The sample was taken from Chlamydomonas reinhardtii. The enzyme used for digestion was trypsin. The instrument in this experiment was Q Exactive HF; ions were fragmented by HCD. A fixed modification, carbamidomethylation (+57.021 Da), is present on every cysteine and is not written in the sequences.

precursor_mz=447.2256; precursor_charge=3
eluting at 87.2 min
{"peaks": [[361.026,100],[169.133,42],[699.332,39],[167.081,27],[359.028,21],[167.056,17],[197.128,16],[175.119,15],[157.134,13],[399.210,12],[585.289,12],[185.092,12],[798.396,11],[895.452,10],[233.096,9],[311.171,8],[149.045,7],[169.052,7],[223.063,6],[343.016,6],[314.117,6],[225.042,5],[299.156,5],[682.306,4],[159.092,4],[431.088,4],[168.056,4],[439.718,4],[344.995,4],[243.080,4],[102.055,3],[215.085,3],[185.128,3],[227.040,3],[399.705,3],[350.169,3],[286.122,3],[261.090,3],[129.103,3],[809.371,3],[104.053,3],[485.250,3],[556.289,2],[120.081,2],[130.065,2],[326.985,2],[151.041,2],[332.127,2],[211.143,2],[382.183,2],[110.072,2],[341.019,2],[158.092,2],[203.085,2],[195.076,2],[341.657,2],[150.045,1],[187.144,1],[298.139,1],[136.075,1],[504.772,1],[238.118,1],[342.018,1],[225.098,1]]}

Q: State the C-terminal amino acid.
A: R, that is, arginine.

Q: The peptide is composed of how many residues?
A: 11 residues long.

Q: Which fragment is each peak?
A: y1 +R = 175.119, y3 +SH = 399.210, y4 +W = 585.289, y5 +N = 699.332, y5^2 = 350.169, y6 +V = 798.396, y6^2 = 399.705, y7 +P = 895.452, y8^2 +L = 504.772, b2 +EM = 261.090, b3 +A = 332.127, y1-17 = 158.092, y3-17 = 382.183, y5-17 = 682.306, y5-17^2 = 341.657, y7-17^2 = 439.718, b2-18 = 243.080, b3-18 = 314.117, a1 = 102.055, a2 = 233.096, internal PVN = 311.171, imm(M) = 104.053, imm(H) = 110.072, imm(W) = 159.092

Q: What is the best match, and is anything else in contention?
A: EMALPVNWSHR [confident, 99%]

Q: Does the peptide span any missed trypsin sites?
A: None were missed.